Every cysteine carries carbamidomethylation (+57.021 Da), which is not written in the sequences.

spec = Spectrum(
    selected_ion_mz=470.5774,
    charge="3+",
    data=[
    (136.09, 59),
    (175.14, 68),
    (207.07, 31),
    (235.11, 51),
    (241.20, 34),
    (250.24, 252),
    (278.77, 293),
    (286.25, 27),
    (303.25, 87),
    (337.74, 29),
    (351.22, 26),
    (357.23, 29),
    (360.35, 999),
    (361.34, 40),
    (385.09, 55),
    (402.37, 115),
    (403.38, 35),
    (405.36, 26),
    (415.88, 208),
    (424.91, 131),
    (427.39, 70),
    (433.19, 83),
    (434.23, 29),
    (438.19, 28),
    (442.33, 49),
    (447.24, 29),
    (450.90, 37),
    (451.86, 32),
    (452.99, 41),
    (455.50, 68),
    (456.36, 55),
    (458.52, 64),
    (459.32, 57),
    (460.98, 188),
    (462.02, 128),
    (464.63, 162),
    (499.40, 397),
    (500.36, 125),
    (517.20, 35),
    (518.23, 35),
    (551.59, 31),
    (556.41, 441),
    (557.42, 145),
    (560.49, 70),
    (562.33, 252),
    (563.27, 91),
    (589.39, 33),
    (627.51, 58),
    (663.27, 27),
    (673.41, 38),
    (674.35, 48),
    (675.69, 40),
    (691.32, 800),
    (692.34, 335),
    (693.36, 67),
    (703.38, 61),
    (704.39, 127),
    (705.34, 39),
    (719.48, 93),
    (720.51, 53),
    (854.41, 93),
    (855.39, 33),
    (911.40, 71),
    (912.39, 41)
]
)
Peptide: REFEEYGPVKR
Assignment confidence: confident, 99%
Lower-ranked matches: n/a
Modifications: none | Molecular formula: C63H96N18O19 | Calculated monoisotopic mass: 1408.7099 Da | Error: +0.3 ppm | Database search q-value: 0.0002 | Protein match: Uncharacterized protein (CHLRE_16g656250v5, A8J8G5) | Position in protein: 169-179 | Organism: Chlamydomonas reinhardtii | Precursor neutral mass: 1408.710 Da | Order not shown by the fragments: E2-F3
Assignments: [(136.09, "immonium Y"), (175.14, "y1"), (250.24, "y4++"), (278.77, "y5++"), (303.25, "y2"), (360.35, "y6++"), (402.37, "y3"), (403.38, "y3 13C"), (405.36, "a3"), (415.88, "y7-H2O++"), (424.91, "y7++"), (433.19, "b3"), (434.23, "b3 13C"), (464.63, "precursor-H2O+++"), (499.40, "y4"), (500.36, "y4 13C"), (556.41, "y5"), (557.42, "y5 13C"), (562.33, "b4"), (563.27, "b4 13C"), (627.51, "y10++"), (674.35, "b5-NH3"), (691.32, "b5"), (692.34, "b5 13C"), (719.48, "y6"), (720.51, "y6 13C"), (854.41, "b6"), (855.39, "b6 13C"), (911.40, "b7"), (912.39, "b7 13C")]

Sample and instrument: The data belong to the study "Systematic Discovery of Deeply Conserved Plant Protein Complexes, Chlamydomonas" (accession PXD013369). The biological material was derived from Chlamydomonas reinhardtii. Sample conditions: run type: fraction series; strain: UTEX 2337 (cell wall-less); material: whole cells; extract: nuclear extract (CelLytic PN kit); method: size exclusion fractionation (BioSep-SEC-s4000), Orbitrap Fusion; fraction: 27. The protein sample was treated with trypsin for digestion. MS2 resolution: low (0.5 m/z tolerance).